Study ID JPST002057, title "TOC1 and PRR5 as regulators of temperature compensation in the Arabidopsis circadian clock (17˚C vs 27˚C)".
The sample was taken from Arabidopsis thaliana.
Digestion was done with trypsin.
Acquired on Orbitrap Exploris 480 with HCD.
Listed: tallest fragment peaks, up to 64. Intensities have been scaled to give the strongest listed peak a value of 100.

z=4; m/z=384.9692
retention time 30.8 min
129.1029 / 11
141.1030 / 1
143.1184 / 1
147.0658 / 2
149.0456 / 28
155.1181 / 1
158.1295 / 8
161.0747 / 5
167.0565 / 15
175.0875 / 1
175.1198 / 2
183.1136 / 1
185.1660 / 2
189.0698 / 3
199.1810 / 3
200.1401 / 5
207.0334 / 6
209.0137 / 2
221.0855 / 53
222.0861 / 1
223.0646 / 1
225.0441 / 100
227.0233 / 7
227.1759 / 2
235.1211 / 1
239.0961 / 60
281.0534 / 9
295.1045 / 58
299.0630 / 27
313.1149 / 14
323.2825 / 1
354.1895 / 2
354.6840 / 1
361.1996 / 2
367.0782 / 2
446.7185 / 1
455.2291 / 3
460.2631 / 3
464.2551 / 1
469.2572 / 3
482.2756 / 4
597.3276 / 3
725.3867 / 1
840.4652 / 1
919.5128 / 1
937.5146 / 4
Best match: GMVLAKPGSITPHTK, probability 90%
PTMs: none | Molecular formula: C68H117N19O19S | Precursor error: -1.1 ppm | Cleavages seen: 5 of 14 | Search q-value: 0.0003 | Neutral mass: 1535.848 Da
Peak assignments: [(129.10, "y1-H2O"), (161.07, "a2"), (189.07, "b2"), (464.26, "b14³⁺"), (469.26, "y9²⁺"), (482.28, "y4"), (840.47, "y8"), (919.51, "y9-H2O"), (937.51, "y9")]